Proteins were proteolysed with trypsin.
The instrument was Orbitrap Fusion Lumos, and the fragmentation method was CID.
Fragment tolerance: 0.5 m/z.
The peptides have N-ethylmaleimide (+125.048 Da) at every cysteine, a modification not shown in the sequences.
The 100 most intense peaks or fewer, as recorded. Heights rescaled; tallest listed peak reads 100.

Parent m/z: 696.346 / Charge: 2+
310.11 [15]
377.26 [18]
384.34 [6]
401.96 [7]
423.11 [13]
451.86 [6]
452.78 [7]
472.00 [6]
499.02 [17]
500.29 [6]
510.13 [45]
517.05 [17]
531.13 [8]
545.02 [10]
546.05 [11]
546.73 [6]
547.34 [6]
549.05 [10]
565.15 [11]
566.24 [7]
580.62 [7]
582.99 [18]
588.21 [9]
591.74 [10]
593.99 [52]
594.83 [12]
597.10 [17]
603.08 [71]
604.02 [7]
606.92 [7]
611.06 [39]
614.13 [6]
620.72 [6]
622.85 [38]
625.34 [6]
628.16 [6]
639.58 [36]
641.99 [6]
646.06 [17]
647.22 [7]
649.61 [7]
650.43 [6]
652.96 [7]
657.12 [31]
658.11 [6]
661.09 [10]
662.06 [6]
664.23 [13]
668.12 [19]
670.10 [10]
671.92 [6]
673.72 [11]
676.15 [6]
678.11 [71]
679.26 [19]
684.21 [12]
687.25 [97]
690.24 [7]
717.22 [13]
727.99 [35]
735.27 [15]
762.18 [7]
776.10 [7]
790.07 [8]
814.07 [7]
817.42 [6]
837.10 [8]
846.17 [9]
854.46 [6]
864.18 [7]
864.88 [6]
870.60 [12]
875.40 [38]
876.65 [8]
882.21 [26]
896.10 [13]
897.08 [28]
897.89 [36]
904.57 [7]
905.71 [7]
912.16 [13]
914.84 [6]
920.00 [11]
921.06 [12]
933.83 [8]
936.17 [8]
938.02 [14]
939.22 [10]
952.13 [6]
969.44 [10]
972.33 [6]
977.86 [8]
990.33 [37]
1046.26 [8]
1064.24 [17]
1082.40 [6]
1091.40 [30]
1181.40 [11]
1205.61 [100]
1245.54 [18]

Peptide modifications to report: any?
No modification to report.

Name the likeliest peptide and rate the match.
* SVNTDFAFSLYK, almost certain

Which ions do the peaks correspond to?
310.11: y2; 401.96: b4; 423.11: y3; 499.02: b5-H2O; 510.13: y4; 517.05: b5; 603.08: y10++; 646.06: b6-H2O; 657.12: y5; 658.11: y5 isotope; 664.23: b6; 687.25: prec-H2O++; 717.22: b7-H2O; 727.99: y6; 735.27: b7; 864.18: b8-H2O; 875.40: y7; 882.21: b8; 952.13: b9-NH3; 969.44: b9; 972.33: y8-H2O; 990.33: y8; 1064.24: b10-H2O; 1082.40: b10; 1091.40: y9; 1205.61: y10; 1245.54: b11